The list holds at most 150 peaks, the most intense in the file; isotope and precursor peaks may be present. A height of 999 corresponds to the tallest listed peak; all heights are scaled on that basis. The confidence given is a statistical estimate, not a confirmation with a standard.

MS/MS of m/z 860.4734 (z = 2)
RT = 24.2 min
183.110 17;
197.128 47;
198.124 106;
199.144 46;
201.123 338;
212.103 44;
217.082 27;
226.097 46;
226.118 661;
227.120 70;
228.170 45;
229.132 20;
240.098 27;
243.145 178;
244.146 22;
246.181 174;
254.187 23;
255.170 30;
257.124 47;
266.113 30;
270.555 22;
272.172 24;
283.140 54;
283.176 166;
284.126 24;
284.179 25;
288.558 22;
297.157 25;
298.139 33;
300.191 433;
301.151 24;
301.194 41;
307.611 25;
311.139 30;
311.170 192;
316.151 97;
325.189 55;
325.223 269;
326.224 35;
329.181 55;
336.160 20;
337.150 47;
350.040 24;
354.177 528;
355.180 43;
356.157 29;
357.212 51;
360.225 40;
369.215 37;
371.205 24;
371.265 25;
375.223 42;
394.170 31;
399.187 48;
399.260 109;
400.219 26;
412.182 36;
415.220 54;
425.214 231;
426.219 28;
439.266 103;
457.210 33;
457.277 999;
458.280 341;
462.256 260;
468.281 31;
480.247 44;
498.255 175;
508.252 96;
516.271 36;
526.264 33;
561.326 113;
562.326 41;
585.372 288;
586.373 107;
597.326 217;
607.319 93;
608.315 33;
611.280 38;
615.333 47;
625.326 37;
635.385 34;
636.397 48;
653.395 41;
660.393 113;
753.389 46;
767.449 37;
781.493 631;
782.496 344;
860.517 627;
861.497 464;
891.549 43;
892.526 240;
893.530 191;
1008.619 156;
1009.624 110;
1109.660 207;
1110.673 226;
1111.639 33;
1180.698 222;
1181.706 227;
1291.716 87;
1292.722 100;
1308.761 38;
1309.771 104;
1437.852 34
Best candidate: DAPQQATVQPVKPGGVK (confidence 0.99)
Modified residues: none
Molecular formula: C75H126N22O24
Bond coverage: 11 of 16
Neutral mass: 1718.932 Da
Order not fixed by the main ion series: D1-A2, V8-Q9, P10-V11, V16-K17
Identified fragments: 246.181 y2, 360.225 y4, 457.277 y5, 585.372 y6, 781.493 y8, 1008.619 y10, 1109.660 y11, 1180.698 y12, 1308.761 y13, 767.449 y15(2+), 284.126 b3, 412.182 b4, 611.280 b6, 228.170 y2-H2O, 892.526 y9-NH3, 266.113 b3-H2O, 394.170 b4-H2O, 212.103 internal-PGG, 283.140 internal-QAT-H2O, 283.176 internal-KPG, 297.157 internal-APQ, 301.151 internal-QAT, 311.170 internal-PGGV, 325.189 internal-VQP, 325.223 internal-PVK, 329.181 internal-TVQ, 354.177 internal-PQQ, 400.219 internal-QATV, 425.214 internal-APQQ, 526.264 internal-PQQAT, 625.326 internal-PQQATV, 284.179 internal-KPG iso1, 326.224 internal-PVK iso1, 355.180 internal-PQQ iso1, 426.219 internal-APQQ iso1, 458.280 y5 iso1, 586.373 y6 iso1, 782.496 y8 iso1, 893.530 y9-NH3 iso1, 1009.624 y10 iso1, 1110.673 y11 iso1, 1181.706 y12 iso1

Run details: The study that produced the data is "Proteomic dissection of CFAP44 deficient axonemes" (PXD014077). Species of origin: Leishmania mexicana MHOM/GT/2001/U1103. Conditions of this sample: strain: MHOM/GT/2001/U1103 Cas9 T7; material: flagellar skeletons (axonemes) of promastigotes; genotype: parental (Cas9 T7); extract: detergent- and salt-insoluble flagellar skeleton fraction. Digestion of the proteins employed trypsin. The measurements used Q Exactive as the mass spectrometer and HCD for fragmentation.